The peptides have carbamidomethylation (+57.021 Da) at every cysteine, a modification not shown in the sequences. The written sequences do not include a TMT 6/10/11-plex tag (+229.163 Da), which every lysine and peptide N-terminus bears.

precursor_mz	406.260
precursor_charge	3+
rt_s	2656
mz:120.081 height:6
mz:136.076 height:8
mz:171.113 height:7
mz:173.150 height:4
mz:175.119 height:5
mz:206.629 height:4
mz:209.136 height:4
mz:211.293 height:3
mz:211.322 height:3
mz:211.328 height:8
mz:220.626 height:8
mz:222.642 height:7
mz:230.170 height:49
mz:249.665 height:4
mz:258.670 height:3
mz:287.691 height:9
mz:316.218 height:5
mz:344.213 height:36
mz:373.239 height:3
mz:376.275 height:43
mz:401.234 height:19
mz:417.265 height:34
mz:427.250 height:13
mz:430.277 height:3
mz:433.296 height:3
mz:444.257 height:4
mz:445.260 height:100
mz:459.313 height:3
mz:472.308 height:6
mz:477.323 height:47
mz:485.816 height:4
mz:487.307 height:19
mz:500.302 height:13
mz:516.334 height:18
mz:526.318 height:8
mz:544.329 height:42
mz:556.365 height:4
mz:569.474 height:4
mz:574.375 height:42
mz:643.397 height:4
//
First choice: NTVVPTK 0.99
Formula: C49[13C]8H99N11[15N]2O15
Monoisotopic mass: 1215.7593 Da
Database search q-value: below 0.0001
Peak assignments:
230.170  intact tag
287.691  y3++
316.218  a1+
344.213  b1+
376.275  y1+
417.265  a2+
427.250  b2-H2O+
445.260  b2+
459.313  y2-H2O+
477.323  y2+
516.334  a3+
526.318  b3-H2O+
544.329  b3+
556.365  y3-H2O+
574.375  y3+
643.397  b4+

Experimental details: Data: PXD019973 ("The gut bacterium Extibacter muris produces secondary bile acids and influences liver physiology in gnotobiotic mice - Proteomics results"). Taxonomy: Mus musculus. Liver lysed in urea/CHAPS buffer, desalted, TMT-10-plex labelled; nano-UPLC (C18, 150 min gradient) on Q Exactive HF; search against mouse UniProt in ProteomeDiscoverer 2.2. Sample details: material: liver. The peptides come from proteins digested with trypsin. These spectra were measured on Q Exactive HF.